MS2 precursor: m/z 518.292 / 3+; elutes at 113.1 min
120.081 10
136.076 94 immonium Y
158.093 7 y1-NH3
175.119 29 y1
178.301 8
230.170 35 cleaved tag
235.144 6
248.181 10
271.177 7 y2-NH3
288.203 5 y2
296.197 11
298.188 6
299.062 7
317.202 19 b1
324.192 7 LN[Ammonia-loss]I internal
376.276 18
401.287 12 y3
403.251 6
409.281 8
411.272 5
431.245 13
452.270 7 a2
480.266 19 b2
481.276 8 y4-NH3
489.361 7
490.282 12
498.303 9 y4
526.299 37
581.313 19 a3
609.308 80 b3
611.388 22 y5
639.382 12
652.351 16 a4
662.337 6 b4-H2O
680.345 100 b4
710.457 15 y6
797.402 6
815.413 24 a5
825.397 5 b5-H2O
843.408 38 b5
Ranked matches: {"[TMT6plex]-SYEAYVLN[Ammonia-loss]IIR": "75%"}
Observed mass: 1551.854 Da

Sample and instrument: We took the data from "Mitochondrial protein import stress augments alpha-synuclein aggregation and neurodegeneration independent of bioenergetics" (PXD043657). The sample was prepared from Mus musculus. The sample: material: spinal cord, Triton X-100 insoluble fraction; extract: 0.5% Triton X-100 insoluble fraction. Proteolysis: trypsin. Mass spectrometer used: Orbitrap Fusion Lumos.